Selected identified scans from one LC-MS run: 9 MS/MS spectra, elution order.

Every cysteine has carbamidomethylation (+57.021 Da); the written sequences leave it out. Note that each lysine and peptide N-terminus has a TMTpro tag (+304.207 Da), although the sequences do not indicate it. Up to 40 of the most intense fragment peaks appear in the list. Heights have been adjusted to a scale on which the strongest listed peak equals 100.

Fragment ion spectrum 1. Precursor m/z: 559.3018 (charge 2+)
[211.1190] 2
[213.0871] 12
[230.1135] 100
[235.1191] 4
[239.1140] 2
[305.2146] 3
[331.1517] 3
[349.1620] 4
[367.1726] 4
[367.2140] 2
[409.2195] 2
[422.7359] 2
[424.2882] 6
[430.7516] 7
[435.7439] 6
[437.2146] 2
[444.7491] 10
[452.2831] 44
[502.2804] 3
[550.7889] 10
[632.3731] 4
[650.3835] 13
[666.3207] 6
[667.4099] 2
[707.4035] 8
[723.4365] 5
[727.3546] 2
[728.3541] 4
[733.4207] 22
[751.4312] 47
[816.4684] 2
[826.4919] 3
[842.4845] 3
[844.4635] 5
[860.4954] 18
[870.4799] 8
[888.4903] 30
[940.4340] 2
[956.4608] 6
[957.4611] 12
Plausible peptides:
1. FPTTHPN (prob. 90%)
Bond coverage: 4 of 6 | Observed mass: 1116.589 Da
Peak assignments:
[211.1190] 2 "internal-TH-CO"
[213.0871] 12 "y2-NH3"
[230.1135] 100 "y2"
[235.1191] 4 "internal-HP"
[239.1140] 2 "internal-TH"
[305.2146] 3 "intact tag"
[331.1517] 3 "unknown"
[349.1620] 4 "y3-H2O"
[367.1726] 4 "y3"
[367.2140] 2 "unknown"
[409.2195] 2 "unknown"
[422.7359] 2 "unknown"
[424.2882] 6 "a1"
[430.7516] 7 "unknown"
[435.7439] 6 "b5-H2O++"
[437.2146] 2 "internal-PTTH"
[444.7491] 10 "b5++"
[452.2831] 44 "b1"
[502.2804] 3 "unknown"
[550.7889] 10 "precursor-NH3++"
[632.3731] 4 "b3-H2O"
[650.3835] 13 "b3"
[666.3207] 6 "y6"
[667.4099] 2 "unknown"
[707.4035] 8 "unknown"
[723.4365] 5 "a4"
[727.3546] 2 "unknown"
[728.3541] 4 "unknown"
[733.4207] 22 "b4-H2O"
[751.4312] 47 "b4"
[816.4684] 2 "unknown"
[826.4919] 3 "unknown"
[842.4845] 3 "unknown"
[844.4635] 5 "unknown"
[860.4954] 18 "a5"
[870.4799] 8 "b5-H2O"
[888.4903] 30 "b5"
[940.4340] 2 "unknown"
[956.4608] 6 "unknown"
[957.4611] 12 "unknown"

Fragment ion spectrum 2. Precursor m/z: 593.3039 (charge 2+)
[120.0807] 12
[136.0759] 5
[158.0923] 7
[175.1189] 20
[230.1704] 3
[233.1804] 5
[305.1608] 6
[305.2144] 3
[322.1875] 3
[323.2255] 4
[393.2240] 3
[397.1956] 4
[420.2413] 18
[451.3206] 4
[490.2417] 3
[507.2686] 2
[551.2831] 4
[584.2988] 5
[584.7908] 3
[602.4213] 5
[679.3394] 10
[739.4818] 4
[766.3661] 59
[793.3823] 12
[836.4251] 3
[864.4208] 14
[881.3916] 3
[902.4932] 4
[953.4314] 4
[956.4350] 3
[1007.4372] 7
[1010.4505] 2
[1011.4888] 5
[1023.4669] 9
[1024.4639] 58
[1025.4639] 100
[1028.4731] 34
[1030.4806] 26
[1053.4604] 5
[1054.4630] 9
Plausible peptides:
1. DMQNAFR (prob. 99%)
Bond coverage: 6 of 6 | Observed mass: 1184.593 Da
Peak assignments:
[120.0807] 12 "Imm-F"
[136.0759] 5 "unknown"
[158.0923] 7 "y1-NH3"
[175.1189] 20 "y1"
[230.1704] 3 "unknown"
[233.1804] 5 "unknown"
[305.1608] 6 "y2-NH3"
[305.2144] 3 "intact tag"
[322.1875] 3 "y2"
[323.2255] 4 "unknown"
[393.2240] 3 "y3"
[397.1956] 4 "unknown"
[420.2413] 18 "b1"
[451.3206] 4 "unknown"
[490.2417] 3 "y4-NH3"
[507.2686] 2 "y4"
[551.2831] 4 "b2"
[584.2988] 5 "precursor-H2O++"
[584.7908] 3 "precursor-NH3++"
[602.4213] 5 "unknown"
[679.3394] 10 "b3"
[739.4818] 4 "unknown"
[766.3661] 59 "y6"
[793.3823] 12 "b4"
[836.4251] 3 "a5"
[864.4208] 14 "b5"
[881.3916] 3 "unknown"
[902.4932] 4 "unknown"
[953.4314] 4 "unknown"
[956.4350] 3 "unknown"
[1007.4372] 7 "unknown"
[1010.4505] 2 "unknown"
[1011.4888] 5 "b6"
[1023.4669] 9 "unknown"
[1024.4639] 58 "unknown"
[1025.4639] 100 "unknown"
[1028.4731] 34 "unknown"
[1030.4806] 26 "unknown"
[1053.4604] 5 "unknown"
[1054.4630] 9 "unknown"

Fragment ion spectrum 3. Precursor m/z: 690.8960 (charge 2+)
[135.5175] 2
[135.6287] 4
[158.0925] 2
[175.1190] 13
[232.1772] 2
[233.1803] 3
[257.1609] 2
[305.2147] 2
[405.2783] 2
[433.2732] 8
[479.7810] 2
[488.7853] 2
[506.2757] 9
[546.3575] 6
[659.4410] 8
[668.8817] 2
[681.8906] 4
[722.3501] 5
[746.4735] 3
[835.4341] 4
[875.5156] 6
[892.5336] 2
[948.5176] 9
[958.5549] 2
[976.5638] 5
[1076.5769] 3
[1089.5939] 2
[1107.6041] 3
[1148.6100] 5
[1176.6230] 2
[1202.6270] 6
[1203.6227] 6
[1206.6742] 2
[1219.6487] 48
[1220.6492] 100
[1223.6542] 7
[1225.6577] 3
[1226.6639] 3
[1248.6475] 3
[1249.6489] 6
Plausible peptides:
1. QLISETMVR (prob. 99%)
Bond coverage: 8 of 8 | Observed mass: 1379.777 Da
Peak assignments:
[135.5175] 2 "unknown"
[135.6287] 4 "unknown"
[158.0925] 2 "y1-NH3"
[175.1190] 13 "y1"
[232.1772] 2 "unknown"
[233.1803] 3 "unknown"
[257.1609] 2 "y2-NH3"
[305.2147] 2 "intact tag"
[405.2783] 2 "a1"
[433.2732] 8 "b1"
[479.7810] 2 "unknown"
[488.7853] 2 "unknown"
[506.2757] 9 "y4"
[546.3575] 6 "b2"
[659.4410] 8 "b3"
[668.8817] 2 "unknown"
[681.8906] 4 "precursor-H2O++"
[722.3501] 5 "y6"
[746.4735] 3 "b4"
[835.4341] 4 "y7"
[875.5156] 6 "b5"
[892.5336] 2 "unknown"
[948.5176] 9 "y8"
[958.5549] 2 "b6-H2O"
[976.5638] 5 "b6"
[1076.5769] 3 "unknown"
[1089.5939] 2 "b7-H2O"
[1107.6041] 3 "b7"
[1148.6100] 5 "unknown"
[1176.6230] 2 "unknown"
[1202.6270] 6 "unknown"
[1203.6227] 6 "unknown"
[1206.6742] 2 "b8"
[1219.6487] 48 "unknown"
[1220.6492] 100 "unknown"
[1223.6542] 7 "unknown"
[1225.6577] 3 "unknown"
[1226.6639] 3 "unknown"
[1248.6475] 3 "unknown"
[1249.6489] 6 "unknown"

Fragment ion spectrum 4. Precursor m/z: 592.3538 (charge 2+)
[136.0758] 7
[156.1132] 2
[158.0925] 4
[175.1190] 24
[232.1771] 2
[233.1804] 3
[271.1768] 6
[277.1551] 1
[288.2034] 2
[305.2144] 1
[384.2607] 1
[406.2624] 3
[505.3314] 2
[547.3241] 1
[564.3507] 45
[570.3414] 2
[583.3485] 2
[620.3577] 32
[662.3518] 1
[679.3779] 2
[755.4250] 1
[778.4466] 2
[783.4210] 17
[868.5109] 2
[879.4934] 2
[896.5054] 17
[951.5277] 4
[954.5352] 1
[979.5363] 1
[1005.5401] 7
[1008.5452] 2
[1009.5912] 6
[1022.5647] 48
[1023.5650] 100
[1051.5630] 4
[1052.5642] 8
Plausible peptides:
1. TVDYLLR (prob. 99%)
Bond coverage: 6 of 6 | Observed mass: 1182.693 Da
Peak assignments:
[136.0758] 7 "Imm-Y"
[156.1132] 2 "unknown"
[158.0925] 4 "y1-NH3"
[175.1190] 24 "y1"
[232.1771] 2 "unknown"
[233.1804] 3 "unknown"
[271.1768] 6 "y2-NH3"
[277.1551] 1 "internal-YL"
[288.2034] 2 "y2"
[305.2144] 1 "intact tag"
[384.2607] 1 "y3-NH3"
[406.2624] 3 "b1"
[505.3314] 2 "b2"
[547.3241] 1 "y4-NH3"
[564.3507] 45 "y4"
[570.3414] 2 "unknown"
[583.3485] 2 "precursor-H2O++"
[620.3577] 32 "b3"
[662.3518] 1 "y5-NH3"
[679.3779] 2 "y5"
[755.4250] 1 "a4"
[778.4466] 2 "y6"
[783.4210] 17 "b4"
[868.5109] 2 "a5"
[879.4934] 2 "unknown"
[896.5054] 17 "b5"
[951.5277] 4 "unknown"
[954.5352] 1 "unknown"
[979.5363] 1 "unknown"
[1005.5401] 7 "unknown"
[1008.5452] 2 "unknown"
[1009.5912] 6 "b6"
[1022.5647] 48 "unknown"
[1023.5650] 100 "unknown"
[1051.5630] 4 "unknown"
[1052.5642] 8 "unknown"

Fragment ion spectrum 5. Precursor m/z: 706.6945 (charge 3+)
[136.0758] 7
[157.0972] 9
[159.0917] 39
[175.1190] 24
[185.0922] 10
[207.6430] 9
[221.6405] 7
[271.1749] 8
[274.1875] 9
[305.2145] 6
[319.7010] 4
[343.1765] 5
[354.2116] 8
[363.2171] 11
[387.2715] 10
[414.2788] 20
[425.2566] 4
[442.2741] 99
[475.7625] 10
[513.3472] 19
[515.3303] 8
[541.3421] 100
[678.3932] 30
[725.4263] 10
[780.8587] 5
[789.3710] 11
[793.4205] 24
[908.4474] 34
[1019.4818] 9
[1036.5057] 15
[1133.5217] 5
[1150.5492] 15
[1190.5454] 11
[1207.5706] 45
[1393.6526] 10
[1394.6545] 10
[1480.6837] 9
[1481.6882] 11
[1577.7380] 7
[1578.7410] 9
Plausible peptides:
1. HVPSWGNQDDYQLVR (prob. 99%)
Bond coverage: 14 of 14 | Observed mass: 2117.062 Da
Peak assignments:
[136.0758] 7 "Imm-Y"
[157.0972] 9 "internal-PS-CO"
[159.0917] 39 "Imm-W"
[175.1190] 24 "y1"
[185.0922] 10 "internal-PS"
[207.6430] 9 "unknown"
[221.6405] 7 "b1++"
[271.1749] 8 "b2++"
[274.1875] 9 "y2"
[305.2145] 6 "intact tag"
[319.7010] 4 "b3++"
[343.1765] 5 "unknown"
[354.2116] 8 "b4-H2O++"
[363.2171] 11 "b4++"
[387.2715] 10 "y3"
[414.2788] 20 "a1"
[425.2566] 4 "unknown"
[442.2741] 99 "b1"
[475.7625] 10 "b6-H2O++"
[513.3472] 19 "a2"
[515.3303] 8 "y4"
[541.3421] 100 "b2"
[678.3932] 30 "y5"
[725.4263] 10 "b4"
[780.8587] 5 "y13-NH3++"
[789.3710] 11 "y13++"
[793.4205] 24 "y6"
[908.4474] 34 "y7"
[1019.4818] 9 "y8-NH3"
[1036.5057] 15 "y8"
[1133.5217] 5 "y9-NH3"
[1150.5492] 15 "y9"
[1190.5454] 11 "y10-NH3"
[1207.5706] 45 "y10"
[1393.6526] 10 "y11"
[1394.6545] 10 "y11 iso1"
[1480.6837] 9 "y12"
[1481.6882] 11 "y12 iso1"
[1577.7380] 7 "y13"
[1578.7410] 9 "y13 iso1"

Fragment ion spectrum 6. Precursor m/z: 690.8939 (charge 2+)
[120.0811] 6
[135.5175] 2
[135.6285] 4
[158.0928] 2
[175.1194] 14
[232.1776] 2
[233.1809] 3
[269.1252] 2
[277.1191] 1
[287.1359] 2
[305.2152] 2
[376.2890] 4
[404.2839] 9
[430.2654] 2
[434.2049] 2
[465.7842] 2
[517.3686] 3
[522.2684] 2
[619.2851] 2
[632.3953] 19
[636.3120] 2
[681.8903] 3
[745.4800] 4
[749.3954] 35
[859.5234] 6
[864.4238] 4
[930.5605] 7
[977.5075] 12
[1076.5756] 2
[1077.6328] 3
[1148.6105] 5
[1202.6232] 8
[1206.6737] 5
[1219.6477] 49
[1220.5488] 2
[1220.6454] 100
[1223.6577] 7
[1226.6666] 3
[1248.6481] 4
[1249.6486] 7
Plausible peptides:
1. VLDLNAFER (prob. 99%)
Bond coverage: 8 of 8 | Observed mass: 1379.773 Da
Peak assignments:
[120.0811] 6 "Imm-F"
[135.5175] 2 "unknown"
[135.6285] 4 "unknown"
[158.0928] 2 "y1-NH3"
[175.1194] 14 "y1"
[232.1776] 2 "unknown"
[233.1809] 3 "unknown"
[269.1252] 2 "unknown"
[277.1191] 1 "internal-FE"
[287.1359] 2 "y2-NH3"
[305.2152] 2 "intact tag"
[376.2890] 4 "a1"
[404.2839] 9 "b1"
[430.2654] 2 "unknown"
[434.2049] 2 "y3-NH3"
[465.7842] 2 "unknown"
[517.3686] 3 "b2"
[522.2684] 2 "y4"
[619.2851] 2 "y5-NH3"
[632.3953] 19 "b3"
[636.3120] 2 "y5"
[681.8903] 3 "precursor-H2O++"
[745.4800] 4 "b4"
[749.3954] 35 "y6"
[859.5234] 6 "b5"
[864.4238] 4 "y7"
[930.5605] 7 "b6"
[977.5075] 12 "y8"
[1076.5756] 2 "unknown"
[1077.6328] 3 "b7"
[1148.6105] 5 "unknown"
[1202.6232] 8 "unknown"
[1206.6737] 5 "b8"
[1219.6477] 49 "unknown"
[1220.5488] 2 "unknown"
[1220.6454] 100 "unknown"
[1223.6577] 7 "unknown"
[1226.6666] 3 "unknown"
[1248.6481] 4 "unknown"
[1249.6486] 7 "unknown"

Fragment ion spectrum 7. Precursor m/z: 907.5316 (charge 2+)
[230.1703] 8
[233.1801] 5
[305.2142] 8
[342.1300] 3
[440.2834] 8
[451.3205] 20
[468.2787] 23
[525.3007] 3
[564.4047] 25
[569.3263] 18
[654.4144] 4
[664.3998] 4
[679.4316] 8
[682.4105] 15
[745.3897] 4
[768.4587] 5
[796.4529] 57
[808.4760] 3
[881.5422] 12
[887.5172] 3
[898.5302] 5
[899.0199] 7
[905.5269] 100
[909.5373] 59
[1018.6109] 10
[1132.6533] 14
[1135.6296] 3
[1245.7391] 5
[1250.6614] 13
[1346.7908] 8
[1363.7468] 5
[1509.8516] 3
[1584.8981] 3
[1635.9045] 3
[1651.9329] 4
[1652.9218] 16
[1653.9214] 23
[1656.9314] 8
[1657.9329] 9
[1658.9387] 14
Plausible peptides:
1. YTINIPEDLK (prob. 99%)
Bond coverage: 9 of 9 | Observed mass: 1813.049 Da
Peak assignments:
[230.1703] 8 "unknown"
[233.1801] 5 "unknown"
[305.2142] 8 "intact tag"
[342.1300] 3 "internal-PED"
[440.2834] 8 "a1"
[451.3205] 20 "y1"
[468.2787] 23 "b1"
[525.3007] 3 "unknown"
[564.4047] 25 "y2"
[569.3263] 18 "b2"
[654.4144] 4 "a3"
[664.3998] 4 "b3-H2O"
[679.4316] 8 "y3"
[682.4105] 15 "b3"
[745.3897] 4 "unknown"
[768.4587] 5 "a4"
[796.4529] 57 "b4"
[808.4760] 3 "y4"
[881.5422] 12 "a5"
[887.5172] 3 "y5-H2O"
[898.5302] 5 "precursor-H2O++"
[899.0199] 7 "precursor-NH3++"
[905.5269] 100 "y5"
[909.5373] 59 "b5"
[1018.6109] 10 "y6"
[1132.6533] 14 "y7"
[1135.6296] 3 "b7"
[1245.7391] 5 "y8"
[1250.6614] 13 "b8"
[1346.7908] 8 "y9"
[1363.7468] 5 "b9"
[1509.8516] 3 "unknown"
[1584.8981] 3 "unknown"
[1635.9045] 3 "unknown"
[1651.9329] 4 "unknown"
[1652.9218] 16 "unknown"
[1653.9214] 23 "unknown"
[1656.9314] 8 "unknown"
[1657.9329] 9 "unknown"
[1658.9387] 14 "unknown"

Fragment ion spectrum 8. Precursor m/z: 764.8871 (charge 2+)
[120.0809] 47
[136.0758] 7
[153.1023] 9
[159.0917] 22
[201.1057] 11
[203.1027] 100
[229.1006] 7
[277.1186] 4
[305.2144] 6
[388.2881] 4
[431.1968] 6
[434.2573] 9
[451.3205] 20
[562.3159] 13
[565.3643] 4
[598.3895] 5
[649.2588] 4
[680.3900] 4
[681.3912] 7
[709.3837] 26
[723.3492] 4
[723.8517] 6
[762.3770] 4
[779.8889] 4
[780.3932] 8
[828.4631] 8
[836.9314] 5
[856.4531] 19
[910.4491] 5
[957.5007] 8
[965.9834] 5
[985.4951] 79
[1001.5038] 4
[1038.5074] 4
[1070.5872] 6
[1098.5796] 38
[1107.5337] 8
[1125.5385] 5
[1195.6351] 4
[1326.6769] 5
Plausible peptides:
1. EQFFEIPMPS (prob. 99%)
Bond coverage: 8 of 9 | Observed mass: 1527.760 Da
Peak assignments:
[120.0809] 47 "Imm-F"
[136.0758] 7 "unknown"
[153.1023] 9 "unknown"
[159.0917] 22 "unknown"
[201.1057] 11 "internal-PM-CO"
[203.1027] 100 "y2"
[229.1006] 7 "internal-PM"
[277.1186] 4 "internal-FE"
[305.2144] 6 "intact tag"
[388.2881] 4 "unknown"
[431.1968] 6 "y4"
[434.2573] 9 "b1"
[451.3205] 20 "unknown"
[562.3159] 13 "b2"
[565.3643] 4 "unknown"
[598.3895] 5 "unknown"
[649.2588] 4 "unknown"
[680.3900] 4 "unknown"
[681.3912] 7 "a3"
[709.3837] 26 "b3"
[723.3492] 4 "unknown"
[723.8517] 6 "unknown"
[762.3770] 4 "unknown"
[779.8889] 4 "unknown"
[780.3932] 8 "unknown"
[828.4631] 8 "a4"
[836.9314] 5 "unknown"
[856.4531] 19 "b4"
[910.4491] 5 "unknown"
[957.5007] 8 "a5"
[965.9834] 5 "unknown"
[985.4951] 79 "b5"
[1001.5038] 4 "unknown"
[1038.5074] 4 "unknown"
[1070.5872] 6 "a6"
[1098.5796] 38 "b6"
[1107.5337] 8 "unknown"
[1125.5385] 5 "unknown"
[1195.6351] 4 "b7"
[1326.6769] 5 "b8"

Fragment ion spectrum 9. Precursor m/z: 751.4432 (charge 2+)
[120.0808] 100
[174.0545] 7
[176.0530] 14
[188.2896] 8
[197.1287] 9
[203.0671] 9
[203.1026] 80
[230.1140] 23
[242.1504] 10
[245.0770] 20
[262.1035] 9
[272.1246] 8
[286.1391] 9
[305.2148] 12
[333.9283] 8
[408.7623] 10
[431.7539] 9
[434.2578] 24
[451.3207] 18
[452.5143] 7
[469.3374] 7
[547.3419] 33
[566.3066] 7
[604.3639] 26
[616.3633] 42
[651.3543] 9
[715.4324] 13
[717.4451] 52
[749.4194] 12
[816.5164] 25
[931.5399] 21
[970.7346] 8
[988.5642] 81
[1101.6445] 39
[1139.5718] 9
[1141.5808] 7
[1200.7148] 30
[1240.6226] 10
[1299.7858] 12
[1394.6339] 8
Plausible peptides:
1. LGELVDGLVVPS (prob. 98%)
Bond coverage: 8 of 11 | Observed mass: 1500.872 Da
Peak assignments:
[120.0808] 100 "unknown"
[174.0545] 7 "unknown"
[176.0530] 14 "unknown"
[188.2896] 8 "unknown"
[197.1287] 9 "internal-VP"
[203.0671] 9 "unknown"
[203.1026] 80 "y2"
[230.1140] 23 "unknown"
[242.1504] 10 "unknown"
[245.0770] 20 "unknown"
[262.1035] 9 "unknown"
[272.1246] 8 "internal-VDG"
[286.1391] 9 "internal-DGL"
[305.2148] 12 "intact tag"
[333.9283] 8 "unknown"
[408.7623] 10 "unknown"
[431.7539] 9 "unknown"
[434.2578] 24 "unknown"
[451.3207] 18 "unknown"
[452.5143] 7 "unknown"
[469.3374] 7 "unknown"
[547.3419] 33 "unknown"
[566.3066] 7 "unknown"
[604.3639] 26 "b3"
[616.3633] 42 "unknown"
[651.3543] 9 "unknown"
[715.4324] 13 "unknown"
[717.4451] 52 "b4"
[749.4194] 12 "unknown"
[816.5164] 25 "b5"
[931.5399] 21 "b6"
[970.7346] 8 "unknown"
[988.5642] 81 "b7"
[1101.6445] 39 "b8"
[1139.5718] 9 "unknown"
[1141.5808] 7 "unknown"
[1200.7148] 30 "b9"
[1240.6226] 10 "unknown"
[1299.7858] 12 "b10"
[1394.6339] 8 "unknown"

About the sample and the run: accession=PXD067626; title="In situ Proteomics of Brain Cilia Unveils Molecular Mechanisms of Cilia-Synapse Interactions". Source organism: Mus musculus. Recorded for this sample: extract: streptavidin-enriched biotinylated proteins; fraction: fraction 6. The protease used was trypsin. The technique used to fragment the peptides was HCD.